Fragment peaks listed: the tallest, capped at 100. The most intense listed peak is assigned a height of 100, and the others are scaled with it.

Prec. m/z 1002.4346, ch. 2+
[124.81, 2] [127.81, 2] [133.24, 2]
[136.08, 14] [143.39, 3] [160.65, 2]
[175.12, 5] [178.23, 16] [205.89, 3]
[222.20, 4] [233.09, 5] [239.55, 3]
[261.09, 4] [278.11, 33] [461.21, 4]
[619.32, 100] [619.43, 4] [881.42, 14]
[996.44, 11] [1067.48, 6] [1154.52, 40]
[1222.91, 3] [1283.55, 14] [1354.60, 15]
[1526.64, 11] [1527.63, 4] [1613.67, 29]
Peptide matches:
  YNLSGDAESADFDPFAER - 0.99
Formula: C87H122N22O33; Mass error: +0.1 ppm; Bonds covered: 10 of 17; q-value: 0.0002; Organism: Trichoplusia ni; Residues whose order the peaks leave open: Y1-N2, G5-A7, F12-D13, P14-E17
Identified fragments: {"619.32": "y5", "1154.52": "y10", "278.11": "b2", "1613.67": "y15", "881.42": "y7", "1283.55": "y11", "136.08": "immonium Y", "1526.64": "y14", "996.44": "y8", "1067.48": "y9", "175.12": "y1", "461.21": "b4-NH3", "261.09": "b2-NH3"}

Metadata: The study covers Spodoptera frugiperda and Trichoplusia ni. Sample conditions: strain: High Five; material: cells; extract: tryptic peptides, high pH reversed-phase prefractionated; method: MaxQuant Andromeda peak list, HCD FTMS. The digestion used trypsin. These are deconvoluted peaks, so an ion of higher charge, the precursor included, can appear at its 1+ m/z.